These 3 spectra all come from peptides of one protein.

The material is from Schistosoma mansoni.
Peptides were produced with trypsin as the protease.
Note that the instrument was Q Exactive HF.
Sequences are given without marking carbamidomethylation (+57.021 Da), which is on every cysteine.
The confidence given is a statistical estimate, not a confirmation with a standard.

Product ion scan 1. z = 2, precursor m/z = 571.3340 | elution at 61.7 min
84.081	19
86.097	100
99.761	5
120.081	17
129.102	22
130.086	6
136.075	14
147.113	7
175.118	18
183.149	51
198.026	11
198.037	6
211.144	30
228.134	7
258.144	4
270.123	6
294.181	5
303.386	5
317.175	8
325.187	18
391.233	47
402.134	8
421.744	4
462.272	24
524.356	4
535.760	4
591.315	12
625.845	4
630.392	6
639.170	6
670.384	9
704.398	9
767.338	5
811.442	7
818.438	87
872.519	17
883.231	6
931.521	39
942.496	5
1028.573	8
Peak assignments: [(84.081, "Imm-K-NH3"), (86.097, "Imm-L/I"), (120.081, "Imm-F"), (129.102, "y1-H2O"), (130.086, "y1-NH3"), (147.113, "y1"), (183.149, "a2"), (211.144, "b2"), (228.134, "int. IN"), (294.181, "y2"), (325.187, "int. PIN"), (391.233, "y3"), (462.272, "y4"), (591.315, "y5"), (704.398, "y6"), (818.438, "y7"), (931.521, "y8"), (1028.573, "y9")]
Proposed peptide: LPINLEAPFK (99%)

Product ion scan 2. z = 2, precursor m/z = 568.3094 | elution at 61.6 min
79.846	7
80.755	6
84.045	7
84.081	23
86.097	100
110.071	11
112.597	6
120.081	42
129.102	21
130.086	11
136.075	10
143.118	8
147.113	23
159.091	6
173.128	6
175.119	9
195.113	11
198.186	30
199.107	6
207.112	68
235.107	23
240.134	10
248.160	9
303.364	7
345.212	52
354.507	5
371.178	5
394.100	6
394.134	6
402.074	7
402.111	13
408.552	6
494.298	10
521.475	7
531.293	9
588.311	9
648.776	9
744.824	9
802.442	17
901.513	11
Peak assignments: [(84.081, "Imm-K-NH3"), (86.097, "Imm-L/I"), (120.081, "Imm-F"), (129.102, "y1-H2O"), (130.086, "y1-NH3"), (147.113, "y1"), (159.091, "Imm-W"), (199.107, "int. PT"), (207.112, "a2"), (235.107, "b2"), (248.160, "y2"), (345.212, "y3"), (531.293, "y4"), (588.311, "y5"), (802.442, "y7"), (901.513, "y8")]
Proposed peptide: SFVTLGWPTK (99%)

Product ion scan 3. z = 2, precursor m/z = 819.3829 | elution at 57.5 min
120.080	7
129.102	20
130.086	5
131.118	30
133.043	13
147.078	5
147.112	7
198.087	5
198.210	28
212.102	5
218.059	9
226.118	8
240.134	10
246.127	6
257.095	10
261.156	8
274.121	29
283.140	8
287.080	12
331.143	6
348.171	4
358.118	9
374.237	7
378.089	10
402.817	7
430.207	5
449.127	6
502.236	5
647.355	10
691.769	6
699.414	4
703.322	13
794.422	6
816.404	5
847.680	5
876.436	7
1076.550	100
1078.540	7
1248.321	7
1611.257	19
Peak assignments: [(120.080, "Imm-F"), (129.102, "y1-H2O"), (130.086, "y1-NH3"), (133.043, "Imm-C(cam)"), (147.112, "y1"), (212.102, "int. PN"), (218.059, "int. CG"), (246.127, "a2"), (261.156, "y2"), (274.121, "b2"), (283.140, "int. APN"), (331.143, "b3"), (374.237, "y3"), (378.089, "int. CGC"), (430.207, "int. PNAF"), (449.127, "int. CGCA"), (647.355, "y5"), (703.322, "int. PNAFCL"), (794.422, "y6"), (1076.550, "y9")]
Proposed peptide: LCGCAPNAFCLLNK (99%)

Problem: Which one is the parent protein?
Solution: Hepatopoietin-A (A0A3Q0KP79).